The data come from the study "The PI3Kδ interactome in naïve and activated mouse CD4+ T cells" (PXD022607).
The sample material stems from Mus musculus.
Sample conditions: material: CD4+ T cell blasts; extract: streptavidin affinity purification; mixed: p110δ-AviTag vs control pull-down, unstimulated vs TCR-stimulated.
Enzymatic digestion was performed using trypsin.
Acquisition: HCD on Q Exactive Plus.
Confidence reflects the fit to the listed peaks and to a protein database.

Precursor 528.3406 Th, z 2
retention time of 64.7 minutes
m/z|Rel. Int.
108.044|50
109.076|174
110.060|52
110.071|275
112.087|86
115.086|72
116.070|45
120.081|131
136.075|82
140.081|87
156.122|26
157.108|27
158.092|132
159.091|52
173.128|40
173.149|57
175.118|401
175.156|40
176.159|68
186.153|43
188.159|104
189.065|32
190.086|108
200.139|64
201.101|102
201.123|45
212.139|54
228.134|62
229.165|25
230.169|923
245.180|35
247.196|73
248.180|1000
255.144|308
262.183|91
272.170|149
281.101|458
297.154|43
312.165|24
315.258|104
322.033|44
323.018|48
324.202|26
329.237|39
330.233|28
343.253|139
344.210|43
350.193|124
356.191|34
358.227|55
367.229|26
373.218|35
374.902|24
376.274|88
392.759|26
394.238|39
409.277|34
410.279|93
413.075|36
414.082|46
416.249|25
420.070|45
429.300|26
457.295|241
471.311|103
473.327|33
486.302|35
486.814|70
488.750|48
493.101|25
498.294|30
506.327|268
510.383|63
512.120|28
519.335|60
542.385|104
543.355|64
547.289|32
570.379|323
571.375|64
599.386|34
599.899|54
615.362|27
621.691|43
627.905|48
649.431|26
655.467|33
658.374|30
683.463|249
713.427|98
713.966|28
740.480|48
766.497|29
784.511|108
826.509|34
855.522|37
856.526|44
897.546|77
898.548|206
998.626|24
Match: [TMT6plex]-LNLLTPR [99%]
Molecular formula: C45[13C]4H87N12[15N]O12; Calculated monoisotopic mass: 1054.6702 Da; Error: -3.3 ppm; Explained intensity: 38%; Cleavages seen: 6 of 6; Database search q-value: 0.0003; Source protein: Endoribonuclease Dicer (Dicer1, Q8R418); Neutral mass: 1054.667 Da; Residues the ladder does not order: none
Ions assigned: 112.087: Imm-R-NH3, 157.108: y1-H2O, 158.092: y1-NH3, 175.118: y1, 230.169: cleaved tag, 255.144: y2-NH3, 272.170: y2, 315.258: a1, 343.253: b1, 356.191: y3-NH3, 373.218: y3, 429.300: a2, 457.295: b2, 486.302: y4, 519.335: prec-H2O++, 542.385: a3, 570.379: b3, 599.386: y5, 655.467: a4, 683.463: b4, 713.427: y6, 766.497: b5-H2O, 784.511: b5